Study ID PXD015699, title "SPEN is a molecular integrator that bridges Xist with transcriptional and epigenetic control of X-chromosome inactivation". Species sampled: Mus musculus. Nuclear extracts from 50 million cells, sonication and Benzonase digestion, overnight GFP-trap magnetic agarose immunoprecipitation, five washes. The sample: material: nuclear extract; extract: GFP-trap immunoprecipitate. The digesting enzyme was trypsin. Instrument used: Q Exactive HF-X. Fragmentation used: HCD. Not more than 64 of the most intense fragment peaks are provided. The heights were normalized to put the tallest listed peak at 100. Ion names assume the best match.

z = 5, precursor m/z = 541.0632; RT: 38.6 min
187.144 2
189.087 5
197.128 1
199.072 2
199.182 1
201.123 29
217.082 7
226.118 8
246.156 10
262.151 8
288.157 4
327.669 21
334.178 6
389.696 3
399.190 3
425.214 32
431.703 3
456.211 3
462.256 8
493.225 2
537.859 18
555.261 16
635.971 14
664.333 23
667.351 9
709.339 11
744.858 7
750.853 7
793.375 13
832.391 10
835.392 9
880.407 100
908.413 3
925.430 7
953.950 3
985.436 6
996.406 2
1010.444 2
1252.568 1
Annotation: y2 262.151, y3 425.214, y5 667.351, y5 2+ 334.178, y7 925.430, b5 2+ 327.669, b12 2+ 750.853, b13 2+ 832.391, b13 3+ 555.261, b15 3+ 635.971, y6-H2O 2+ 389.696, y7-NH3 908.413
Top candidate: RPREDHGRGYFEYIEENKYSR
Certainty: 90%
Molecular formula: C118H173N37O37 | Matched intensity: 32% | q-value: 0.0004 | Protein's organism: Mus musculus | Stretches of unproven order: R1-D5, H6-E12, N17-K18, S20-R21